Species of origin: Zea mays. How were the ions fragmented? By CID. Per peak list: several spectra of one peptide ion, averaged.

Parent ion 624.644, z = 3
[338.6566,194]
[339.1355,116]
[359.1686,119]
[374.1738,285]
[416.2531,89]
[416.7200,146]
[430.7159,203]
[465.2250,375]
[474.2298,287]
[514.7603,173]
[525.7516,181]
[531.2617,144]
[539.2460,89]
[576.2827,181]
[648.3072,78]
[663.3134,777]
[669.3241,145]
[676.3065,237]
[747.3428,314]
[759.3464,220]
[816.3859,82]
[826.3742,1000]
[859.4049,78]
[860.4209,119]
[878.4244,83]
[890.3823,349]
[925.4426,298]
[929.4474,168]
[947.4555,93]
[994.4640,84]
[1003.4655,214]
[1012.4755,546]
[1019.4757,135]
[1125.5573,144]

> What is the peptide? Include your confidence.
SGGHISHALSVYSC[+57.0215]QLR 99%

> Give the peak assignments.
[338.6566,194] [b7++]
[339.1355,116] [b4]
[359.1686,119] [?]
[374.1738,285] [b8++]
[416.2531,89] [y3]
[416.7200,146] [?]
[430.7159,203] [b9++]
[465.2250,375] [b10-H2O++]
[474.2298,287] [b10++]
[514.7603,173] [b11-H2O++]
[525.7516,181] [?]
[531.2617,144] [?]
[539.2460,89] [b6]
[576.2827,181] [y4]
[648.3072,78] [a7]
[663.3134,777] [y5]
[669.3241,145] [?]
[676.3065,237] [b7]
[747.3428,314] [b8]
[759.3464,220] [?]
[816.3859,82] [?]
[826.3742,1000] [y6]
[859.4049,78] [?]
[860.4209,119] [b9]
[878.4244,83] [?]
[890.3823,349] [?]
[925.4426,298] [y7]
[929.4474,168] [b10-H2O]
[947.4555,93] [b10]
[994.4640,84] [y8-H2O]
[1003.4655,214] [?]
[1012.4755,546] [y8]
[1019.4757,135] [?]
[1125.5573,144] [y9]

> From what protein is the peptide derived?
Methionine S-methyltransferase (MMT1, Q8W519), residues 356 to 372.

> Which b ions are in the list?
b4, b6, b7, b8, b9 and b10.